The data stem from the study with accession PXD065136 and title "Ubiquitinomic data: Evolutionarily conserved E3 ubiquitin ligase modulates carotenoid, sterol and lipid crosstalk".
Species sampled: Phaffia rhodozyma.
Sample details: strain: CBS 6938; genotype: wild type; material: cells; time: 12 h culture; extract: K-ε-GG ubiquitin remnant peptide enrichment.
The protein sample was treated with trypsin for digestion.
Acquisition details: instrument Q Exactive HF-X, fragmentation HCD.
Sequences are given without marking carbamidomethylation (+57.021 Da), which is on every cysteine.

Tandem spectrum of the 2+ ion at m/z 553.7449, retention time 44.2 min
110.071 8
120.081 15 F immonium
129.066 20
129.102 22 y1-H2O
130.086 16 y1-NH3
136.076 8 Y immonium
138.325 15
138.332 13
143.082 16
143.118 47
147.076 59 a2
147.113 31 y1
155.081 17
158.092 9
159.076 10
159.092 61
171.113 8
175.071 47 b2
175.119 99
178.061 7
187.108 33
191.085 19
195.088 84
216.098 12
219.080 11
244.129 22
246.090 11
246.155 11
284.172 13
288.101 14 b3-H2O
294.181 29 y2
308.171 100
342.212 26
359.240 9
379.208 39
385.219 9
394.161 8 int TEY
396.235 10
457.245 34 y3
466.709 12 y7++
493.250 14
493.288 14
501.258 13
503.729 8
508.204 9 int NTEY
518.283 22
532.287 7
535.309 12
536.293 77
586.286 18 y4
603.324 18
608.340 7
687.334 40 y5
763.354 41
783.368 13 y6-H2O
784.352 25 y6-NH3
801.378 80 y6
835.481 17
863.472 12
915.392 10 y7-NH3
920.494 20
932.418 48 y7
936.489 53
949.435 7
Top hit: SSMNTEYFK
Posterior probability: 99%
Modifications: none
Mass error: +0.2 ppm
Share of listed intensity explained: 33%
Backbone bonds with an ion: 7 of 8
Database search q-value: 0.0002
Protein: Pyruvate dehydrogenase E1 component subunit alpha (A0A0F7SLV6)
Location: 250-258
Taxon: Phaffia rhodozyma
Precursor neutral mass: 1105.475 Da